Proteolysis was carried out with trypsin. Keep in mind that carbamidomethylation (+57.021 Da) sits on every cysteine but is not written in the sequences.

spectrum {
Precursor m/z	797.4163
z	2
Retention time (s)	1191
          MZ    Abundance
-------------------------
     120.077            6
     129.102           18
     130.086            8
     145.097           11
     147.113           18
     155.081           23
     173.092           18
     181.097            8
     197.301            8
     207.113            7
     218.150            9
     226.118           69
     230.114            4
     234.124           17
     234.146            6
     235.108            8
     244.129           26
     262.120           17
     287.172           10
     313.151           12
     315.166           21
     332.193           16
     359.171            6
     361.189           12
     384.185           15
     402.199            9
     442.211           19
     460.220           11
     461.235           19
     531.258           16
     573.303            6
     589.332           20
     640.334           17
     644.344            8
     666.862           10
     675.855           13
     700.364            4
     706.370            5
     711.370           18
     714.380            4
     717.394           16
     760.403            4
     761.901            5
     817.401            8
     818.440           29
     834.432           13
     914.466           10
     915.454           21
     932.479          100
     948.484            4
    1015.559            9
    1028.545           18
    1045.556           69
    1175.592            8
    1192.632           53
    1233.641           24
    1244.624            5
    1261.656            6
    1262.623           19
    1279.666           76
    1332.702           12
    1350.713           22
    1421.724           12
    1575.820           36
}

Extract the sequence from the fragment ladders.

The precursor, m/z 797.4163 with charge state 2+, has neutral mass 1592.818 Da.

Start at 19.018 (water plus a proton) and follow the y series from the C-terminus:
y1 147.113: +128.095 = K
y2 218.150: +71.037 = A
y3 332.193: +114.043 = N
y4 461.235: +129.042 = E
y5 589.332: +128.097 = K
y6 717.394: +128.062 = Q
y7 818.440: +101.046 = T
y8 932.479: +114.039 = N
y9 1045.556: +113.077 = L/I
y10 1192.632: +147.076 = F
y11 1279.666: +87.034 = S
y12 1350.713: +71.047 = A
From the last y ion up to MH+: 243.11 = a gap that could be D + K, or G + W

Reading from the N-terminal end, the b series starts at a proton (1.007):
b2 173.092: +172.085 = a gap that could be A + T
b3 244.129: +71.037 = A
b4 315.166: +71.037 = A
b5 402.199: +87.033 = S
b 1262.623: +860.424 = a stretch of undetermined residues
Difference between MH+ less water and the last b ion: 313.19 = a stretch of undetermined residues

Combined: {172.085}AASFLNTQKENAK. These steps give only the mass of each gap. L is written for L/I.

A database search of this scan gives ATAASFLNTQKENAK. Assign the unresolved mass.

172.085 = AT (calculated 172.085)
Total: 1592.816 Da calculated, 1592.818 Da from the precursor.

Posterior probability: 99%
Assignments: y1 +K 147.113, y2 +A 218.150, y3 +N 332.193, y4 +E 461.235, y5 +K 589.332, y6 +Q 717.394, y7 +T 818.440, y8 +N 932.479, y9 +L 1045.556, y10 +F 1192.632, y11 +S 1279.666, y11++ 640.334, y12 +A 1350.713, y12++ 675.855, y13 +A 1421.724, y13++ 711.370, y14++ +T 761.901, b2 +AT 173.092, b3 +A 244.129, b4 +A 315.166, b5 +S 402.199, b12 1262.623, y1-H2O 129.102, y1-NH3 130.086, y6-NH3 700.364, y8-H2O 914.466, y8-NH3 915.454, y9-NH3 1028.545, y10-NH3 1175.592, y11-H2O 1261.656, y12-H2O 1332.702, b2-H2O 155.081, b3-H2O 226.118, b5-H2O 384.185, b6-H2O 531.258, b7-H2O 644.344, b12-H2O 1244.624, a2 145.097, a4 287.172, internal-SF-CO 207.113, internal-TQ 230.114, internal-SF 235.108